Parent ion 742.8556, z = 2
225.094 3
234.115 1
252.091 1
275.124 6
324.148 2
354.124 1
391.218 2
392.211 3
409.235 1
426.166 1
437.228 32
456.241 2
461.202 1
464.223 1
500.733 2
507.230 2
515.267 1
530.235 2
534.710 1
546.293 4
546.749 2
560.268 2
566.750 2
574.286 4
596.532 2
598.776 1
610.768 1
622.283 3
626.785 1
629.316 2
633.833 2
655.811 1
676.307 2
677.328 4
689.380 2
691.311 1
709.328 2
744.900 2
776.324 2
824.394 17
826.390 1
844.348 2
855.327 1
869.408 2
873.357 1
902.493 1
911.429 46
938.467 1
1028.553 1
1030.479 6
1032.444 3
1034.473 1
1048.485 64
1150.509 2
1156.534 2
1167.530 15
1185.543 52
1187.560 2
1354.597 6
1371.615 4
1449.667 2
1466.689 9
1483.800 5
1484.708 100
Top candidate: IWHHSFYN(-nh3)ELR, probability 70%; none of these, probability 30%
Peak identities: 275.124 is int. HH, 324.148 is int. WH, 409.235 is a3, 437.228 is b3, 461.202 is int. WHH, 546.293 is a4, 574.286 is b4, 655.811 is b10++, 677.328 is y5, 824.394 is y6, 911.429 is y7, 1030.479 is y8-H2O, 1048.485 is y8, 1167.530 is y9-H2O, 1185.543 is y9, 1354.597 is y10-NH3, 1371.615 is y10, 1484.708 is precursor

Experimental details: This sample is of Homo sapiens origin. Protease for the digest: trypsin. These spectra were measured on timsTOF Pro. Processing: isotope clusters collapsed and converted to charge 1; other peaks left as measured.